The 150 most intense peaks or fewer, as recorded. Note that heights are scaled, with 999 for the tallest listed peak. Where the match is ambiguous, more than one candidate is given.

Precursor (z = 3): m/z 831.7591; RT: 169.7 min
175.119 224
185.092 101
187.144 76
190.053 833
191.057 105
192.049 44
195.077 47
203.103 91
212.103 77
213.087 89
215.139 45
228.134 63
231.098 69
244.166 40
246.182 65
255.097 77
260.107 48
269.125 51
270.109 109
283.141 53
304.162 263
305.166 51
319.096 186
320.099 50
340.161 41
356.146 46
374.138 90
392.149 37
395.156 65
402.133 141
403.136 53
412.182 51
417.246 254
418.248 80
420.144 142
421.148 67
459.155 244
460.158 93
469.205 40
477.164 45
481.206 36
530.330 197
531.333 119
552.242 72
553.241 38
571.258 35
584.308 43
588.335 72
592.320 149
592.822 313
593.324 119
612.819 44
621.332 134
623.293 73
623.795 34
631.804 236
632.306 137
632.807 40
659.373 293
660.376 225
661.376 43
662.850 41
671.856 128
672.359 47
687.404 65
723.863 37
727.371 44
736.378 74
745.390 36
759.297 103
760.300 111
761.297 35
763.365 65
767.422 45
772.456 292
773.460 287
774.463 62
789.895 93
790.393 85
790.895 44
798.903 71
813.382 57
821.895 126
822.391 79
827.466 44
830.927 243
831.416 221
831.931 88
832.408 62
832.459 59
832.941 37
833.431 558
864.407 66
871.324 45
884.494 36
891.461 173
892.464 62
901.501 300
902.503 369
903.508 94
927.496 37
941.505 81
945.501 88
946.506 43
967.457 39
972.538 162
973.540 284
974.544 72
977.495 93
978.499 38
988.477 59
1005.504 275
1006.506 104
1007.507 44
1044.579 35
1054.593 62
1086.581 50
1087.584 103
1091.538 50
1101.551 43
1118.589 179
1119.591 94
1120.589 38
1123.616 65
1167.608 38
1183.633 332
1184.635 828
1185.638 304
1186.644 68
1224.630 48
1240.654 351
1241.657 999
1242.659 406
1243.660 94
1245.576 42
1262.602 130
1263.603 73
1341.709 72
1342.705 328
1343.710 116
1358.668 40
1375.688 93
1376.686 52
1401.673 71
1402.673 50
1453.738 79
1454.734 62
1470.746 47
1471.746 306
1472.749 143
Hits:
* KYEDNLTLNNGLLNGM(+15.99)VNDIVK - very high, 99%
Formula: C107H177N29O37S; Calculated mass: 2492.2581 Da; Error: -1.0 ppm; Cleavages seen: 12 of 21
Assignments: 1471.746 -> b13-NH3, 1005.504 -> y9, 631.804 -> b11++, 1118.589 -> y10, 891.461 -> y8, 1472.749 -> b13-NH3 M+1, 632.306 -> b11++ M+1, 1262.602 -> b11, 1006.506 -> y9 M+1, 1119.591 -> y10 M+1, 1375.688 -> b12, 977.495 -> b8, 941.505 -> y9-CH4SO, 736.378 -> b13-NH3++, 623.293 -> b11-NH3++, 1263.603 -> b11 M+1, 588.335 -> y5, 864.407 -> b7, 763.365 -> b6, 687.404 -> y6, 246.182 -> y2, 1054.593 -> y10-CH4SO, 892.464 -> y8 M+1, 988.477 -> y9-NH3, 1376.686 -> b12 M+1, 1091.538 -> b9, 260.107 -> b4-NH3++, 1007.507 -> y9 M+2, 827.466 -> y8-CH4SO, 1101.551 -> y20++, 1245.576 -> b11-NH3, 1358.668 -> b12-NH3, 632.807 -> b11++ M+2, 978.499 -> b8 M+1, 1120.589 -> y10 M+2, 623.795 -> b11-NH3++ M+1

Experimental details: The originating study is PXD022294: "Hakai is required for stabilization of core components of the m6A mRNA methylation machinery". The material is from Drosophila melanogaster. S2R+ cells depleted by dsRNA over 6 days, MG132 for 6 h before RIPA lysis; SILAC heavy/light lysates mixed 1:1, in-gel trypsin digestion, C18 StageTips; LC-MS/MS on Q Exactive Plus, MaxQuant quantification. Experimental condition: strain: S2R+; material: cells; genotype: control knockdown (lacZ dsRNA). Proteolysis was carried out with trypsin. Peptides were fragmented with HCD and the spectra were recorded on Q Exactive Plus.